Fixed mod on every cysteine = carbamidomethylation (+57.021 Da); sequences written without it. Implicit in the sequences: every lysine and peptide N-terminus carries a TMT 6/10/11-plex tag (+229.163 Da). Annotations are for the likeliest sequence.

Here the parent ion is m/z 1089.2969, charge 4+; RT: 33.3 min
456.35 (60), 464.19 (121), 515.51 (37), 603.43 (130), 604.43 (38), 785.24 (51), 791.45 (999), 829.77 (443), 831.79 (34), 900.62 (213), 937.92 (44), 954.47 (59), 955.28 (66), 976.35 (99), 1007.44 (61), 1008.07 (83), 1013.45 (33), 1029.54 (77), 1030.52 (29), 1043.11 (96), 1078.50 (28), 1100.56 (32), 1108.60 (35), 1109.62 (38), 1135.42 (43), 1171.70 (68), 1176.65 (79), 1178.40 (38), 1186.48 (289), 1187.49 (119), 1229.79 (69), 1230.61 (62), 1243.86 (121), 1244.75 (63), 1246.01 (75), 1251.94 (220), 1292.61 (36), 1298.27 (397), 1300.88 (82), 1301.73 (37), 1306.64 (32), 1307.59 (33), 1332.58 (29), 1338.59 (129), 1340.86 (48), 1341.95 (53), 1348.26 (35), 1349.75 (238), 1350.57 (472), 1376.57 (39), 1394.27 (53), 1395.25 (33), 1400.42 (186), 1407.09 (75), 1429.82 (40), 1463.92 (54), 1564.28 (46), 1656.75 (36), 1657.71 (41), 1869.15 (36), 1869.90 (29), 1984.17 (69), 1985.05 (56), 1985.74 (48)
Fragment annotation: y19+++ at 791.45 | y20+++ or b5+ at 829.77 | y19++ at 1186.48 | y22++ at 1349.75 | b6+ at 900.62 | b3+ at 603.43 | y4+ at 464.19 | y20++ at 1243.86 | b10+ at 1300.88 | b7+ at 1029.54 | b16+ at 1984.17 | b9+ at 1229.79 | b9+ M+1 at 1230.61 | y18++ at 1007.44 | b2+ at 456.35 | b16+ M+1 at 1985.05 | y22-H2O++ at 1340.86 | b11+ at 1429.82 | b3+ M+1 at 604.43 | b10+ M+1 at 1301.73 | b15+ at 1869.15 | y12+ M+1 at 1307.59 | b8+ at 1100.56 | y12+ at 1306.64 | b7+ M+1 at 1030.52
Leading candidate: LLFPEAEAEAENLPDDKPQQPTRPQEQSTGDTMGR
Estimated probability: 99%
Next best: none close
Modified residues: only the fixed ones
Precursor mass error: -0.1 ppm
Intensity explained: 52%
Protein: Outer kinetochore KNL1 complex subunit ZWINT (ZWINT, O95229)
Location: 223-257
Organism: Homo sapiens
Precursor neutral mass: 4353.158 Da
Order taken from the database: L1-L2, P4-A6, N12-L13, P14-D15, P18-R23, P24-D31, T32-R35

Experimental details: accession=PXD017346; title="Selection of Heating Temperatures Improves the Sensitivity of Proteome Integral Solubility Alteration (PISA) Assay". Sample: Homo sapiens. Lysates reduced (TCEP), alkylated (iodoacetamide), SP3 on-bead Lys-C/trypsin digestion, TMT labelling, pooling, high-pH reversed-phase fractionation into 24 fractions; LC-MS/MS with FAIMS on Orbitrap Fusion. Experimental condition: material: cell line lysate. The digestion used trypsin. Mass spectrometer: Orbitrap Fusion. Fragmentation method: CID. Fragment tolerance: 0.5 m/z.